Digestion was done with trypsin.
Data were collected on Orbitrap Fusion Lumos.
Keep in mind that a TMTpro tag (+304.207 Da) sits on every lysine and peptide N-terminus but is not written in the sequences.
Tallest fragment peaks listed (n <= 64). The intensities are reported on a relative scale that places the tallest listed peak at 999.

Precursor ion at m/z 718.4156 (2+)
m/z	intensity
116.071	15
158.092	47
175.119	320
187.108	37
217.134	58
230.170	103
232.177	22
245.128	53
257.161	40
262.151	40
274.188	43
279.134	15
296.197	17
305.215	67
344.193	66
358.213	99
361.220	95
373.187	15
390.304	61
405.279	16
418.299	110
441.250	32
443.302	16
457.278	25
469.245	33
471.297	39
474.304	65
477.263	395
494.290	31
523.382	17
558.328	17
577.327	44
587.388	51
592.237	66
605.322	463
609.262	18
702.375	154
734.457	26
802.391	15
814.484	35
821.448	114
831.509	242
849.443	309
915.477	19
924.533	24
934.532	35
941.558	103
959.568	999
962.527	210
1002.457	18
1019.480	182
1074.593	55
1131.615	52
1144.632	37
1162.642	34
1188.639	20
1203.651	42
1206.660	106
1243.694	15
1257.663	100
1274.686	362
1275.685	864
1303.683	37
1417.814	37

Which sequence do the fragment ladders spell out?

With m/z 718.4156 and charge 2+, the precursor has a neutral mass of 1434.817 Da.

y-ion ladder, read starting at the C-terminus, from H2O plus a proton (19.018):
y1 175.119: +156.101 = R
y2 274.188: +99.069 = V
y3 361.220: +87.032 = S
y4 474.304: +113.084 = L/I
y5 587.388: +113.084 = L/I
y6 734.457: +147.069 = F
y7 831.509: +97.052 = P
y8 959.568: +128.059 = Q
y9 1074.593: +115.025 = D
The last y ion falls 361.23 short of MH+, which corresponds to G with the terminal +304.21

From a start of one proton (1.007), the b ions read from the N-terminal end:
b2 477.263: +476.256 = maybe D + G, after taking off the terminal +304.21; order not shown
b3 605.322: +128.059 = Q
b4 702.375: +97.053 = P
b5 849.443: +147.068 = F
b6 962.527: +113.084 = L/I
b8 1162.642: +200.115 = maybe L/I + S, or T + V; order not shown
From the last b ion to the whole peptide (MH+ - H2O): 255.17 = maybe R + V; order not shown

Result: GDQPFLISVR, 1434.816 Da (calculated). The ladders do not distinguish L from I.

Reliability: 99%
Fragment assignments:
ion	m/z
y1-NH3	158.092
y1	175.119
internal SV	187.108
internal PF-CO	217.134
internal PF	245.128
y2-NH3	257.161
y2	274.188
cleaved tag	305.215
y3-NH3	344.193
internal PFL	358.213
y3	361.220
internal QPF	373.187
y4-NH3	457.278
internal PFLI	471.297
y4	474.304
b2	477.263
internal PFLIS	558.328
a3	577.327
y5	587.388
b3	605.322
b4	702.375
y6	734.457
y7-NH3	814.484
a5	821.448
y7	831.509
b5	849.443
a6	934.532
y8-H2O	941.558
y8	959.568
b6	962.527
y9	1074.593
b8-H2O	1144.632
b8	1162.642
b9-H2O	1243.694